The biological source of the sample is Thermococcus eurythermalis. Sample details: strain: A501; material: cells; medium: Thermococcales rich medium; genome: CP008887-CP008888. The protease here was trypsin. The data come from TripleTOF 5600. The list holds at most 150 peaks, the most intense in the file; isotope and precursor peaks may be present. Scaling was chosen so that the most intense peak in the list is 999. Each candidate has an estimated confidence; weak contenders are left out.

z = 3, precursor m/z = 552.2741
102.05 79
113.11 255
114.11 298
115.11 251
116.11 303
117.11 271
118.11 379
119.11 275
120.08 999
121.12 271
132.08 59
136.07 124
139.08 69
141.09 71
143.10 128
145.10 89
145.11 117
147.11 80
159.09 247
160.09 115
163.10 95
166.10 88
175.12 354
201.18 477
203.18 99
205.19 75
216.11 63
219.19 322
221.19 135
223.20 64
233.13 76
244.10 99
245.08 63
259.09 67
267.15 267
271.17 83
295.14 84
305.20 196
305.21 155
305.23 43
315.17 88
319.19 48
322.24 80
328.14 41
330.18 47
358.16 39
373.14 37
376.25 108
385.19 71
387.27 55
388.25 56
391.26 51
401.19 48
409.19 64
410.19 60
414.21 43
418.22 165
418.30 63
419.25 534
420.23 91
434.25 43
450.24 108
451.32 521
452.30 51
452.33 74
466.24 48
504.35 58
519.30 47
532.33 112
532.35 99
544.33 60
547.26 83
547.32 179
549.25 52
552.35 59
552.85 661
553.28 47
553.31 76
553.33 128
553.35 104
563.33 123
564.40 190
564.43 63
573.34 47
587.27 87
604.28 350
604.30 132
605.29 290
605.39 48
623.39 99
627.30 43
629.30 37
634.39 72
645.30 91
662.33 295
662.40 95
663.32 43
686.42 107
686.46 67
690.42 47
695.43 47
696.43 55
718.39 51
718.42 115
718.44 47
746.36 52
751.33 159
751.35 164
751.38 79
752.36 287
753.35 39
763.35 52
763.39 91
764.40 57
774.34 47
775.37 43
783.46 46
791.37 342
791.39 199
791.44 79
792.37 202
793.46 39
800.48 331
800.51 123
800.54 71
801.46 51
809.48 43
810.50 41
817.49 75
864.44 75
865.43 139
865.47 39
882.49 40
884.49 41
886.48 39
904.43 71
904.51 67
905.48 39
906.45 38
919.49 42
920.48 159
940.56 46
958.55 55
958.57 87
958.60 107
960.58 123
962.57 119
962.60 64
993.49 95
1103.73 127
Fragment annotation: b_1 = 419.25, tag reporter = 118.11, y_1 = 175.12, y_5 = 604.28, tag reporter = 116.11, tag reporter = 114.11, b_3 = 662.33, tag reporter = 119.11, tag reporter = 117.11, tag reporter = 121.12, tag reporter = 113.11, tag reporter = 115.11, immonium W = 159.09, b_4 = 791.39, b_2 = 547.32, y_3 = 418.22, y_6 = 751.35, y_8 = 993.49, b_3-NH3 = 645.30, a_4 = 763.39, y_5-NH3 = 587.27, y_4 = 547.26, immonium E = 102.05, y_7 = 864.44, a_1 = 391.26, y_3-NH3 = 401.19, b_4-NH3 = 774.34, internal DEL = 358.16
Best match: (itraq8)-NQDELFGEGWR
Estimated probability: 99%
Mods: an iTRAQ 8-plex tag on the N-terminus
Matched intensity: 30%
Backbone bonds with an ion: 9 of 10
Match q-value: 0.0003
Source protein: NADH dehydrogenase (TEU_08455, A0A097QV54)
Taxon: Thermococcus eurythermalis
Residues the ladder does not order: G9-W10